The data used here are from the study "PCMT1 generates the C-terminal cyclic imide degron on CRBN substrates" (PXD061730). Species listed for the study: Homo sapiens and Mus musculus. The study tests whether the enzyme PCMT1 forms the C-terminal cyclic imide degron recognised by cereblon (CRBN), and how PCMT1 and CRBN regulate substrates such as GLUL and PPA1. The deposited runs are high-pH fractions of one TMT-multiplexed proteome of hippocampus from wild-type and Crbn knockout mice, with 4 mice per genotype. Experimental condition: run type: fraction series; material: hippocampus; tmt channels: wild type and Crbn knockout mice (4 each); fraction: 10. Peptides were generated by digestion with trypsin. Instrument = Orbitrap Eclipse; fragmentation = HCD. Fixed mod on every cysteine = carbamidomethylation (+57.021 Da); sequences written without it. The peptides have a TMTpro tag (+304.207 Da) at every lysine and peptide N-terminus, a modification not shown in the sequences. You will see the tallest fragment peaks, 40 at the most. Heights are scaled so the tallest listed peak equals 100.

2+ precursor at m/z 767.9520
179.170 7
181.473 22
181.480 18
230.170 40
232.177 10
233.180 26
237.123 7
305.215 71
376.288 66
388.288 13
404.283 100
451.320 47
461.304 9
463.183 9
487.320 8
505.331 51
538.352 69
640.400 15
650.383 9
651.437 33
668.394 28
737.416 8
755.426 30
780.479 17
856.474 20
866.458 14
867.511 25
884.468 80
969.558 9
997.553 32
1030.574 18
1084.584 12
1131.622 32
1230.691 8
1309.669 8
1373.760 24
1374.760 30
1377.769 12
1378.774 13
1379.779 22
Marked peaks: 305.215 whole tag, 376.288 a1, 404.283 b1, 451.320 y1, 487.320 b2-H2O, 505.331 b2, 538.352 y2, 640.400 a3, 650.383 b3-H2O, 651.437 y3, 668.394 b3, 737.416 b4-H2O, 755.426 b4, 780.479 y4, 856.474 a5, 866.458 b5-H2O, 867.511 y5, 884.468 b5, 969.558 a6, 997.553 b6, 1030.574 y6, 1084.584 b7, 1131.622 y7
Best hit: VTYSEISK
Assignment confidence: almost certain, 99%
Modifications: only the fixed ones
Elemental formula: C57[13C]14H117N11[15N]4O21
Precursor mass error: -0.3 ppm
Matched intensity: 74%
Backbone bonds with an ion: 7 of 7
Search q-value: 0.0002
Measured neutral mass: 1533.889 Da
Order taken from the database: none